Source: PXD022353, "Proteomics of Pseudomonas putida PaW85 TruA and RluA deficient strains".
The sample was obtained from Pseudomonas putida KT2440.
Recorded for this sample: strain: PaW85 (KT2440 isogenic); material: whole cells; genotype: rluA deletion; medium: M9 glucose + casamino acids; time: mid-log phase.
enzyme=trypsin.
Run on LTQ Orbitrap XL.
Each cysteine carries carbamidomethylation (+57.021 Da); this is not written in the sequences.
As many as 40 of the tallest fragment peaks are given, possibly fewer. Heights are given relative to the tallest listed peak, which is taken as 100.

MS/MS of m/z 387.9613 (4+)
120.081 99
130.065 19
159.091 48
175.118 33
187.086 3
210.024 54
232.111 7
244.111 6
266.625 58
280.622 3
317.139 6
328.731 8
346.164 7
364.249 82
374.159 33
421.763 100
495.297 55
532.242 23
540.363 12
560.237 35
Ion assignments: imm. F (120.08), imm. W (159.09), y1 (175.12), b4^2+ (280.62), b2 (317.14), y5^2+ (328.73), a3 (346.16), y6^2+ (364.25), b3 (374.16), y7^2+ (421.76), y8^2+ (495.30), a4 (532.24), y4-NH3 (540.36), b4 (560.24)
Top hit: RCGWFDAVILRR
Match probability: 0.99
Next best: none
Precursor mass error: +1.1 ppm | Share of listed intensity explained: 79% | Cleavages seen: 7 of 11 | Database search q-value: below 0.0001 | Protein match: Adenylosuccinate synthetase (purA, Q88DD8) | Position in protein: 307-318 | Protein's organism: Pseudomonas putida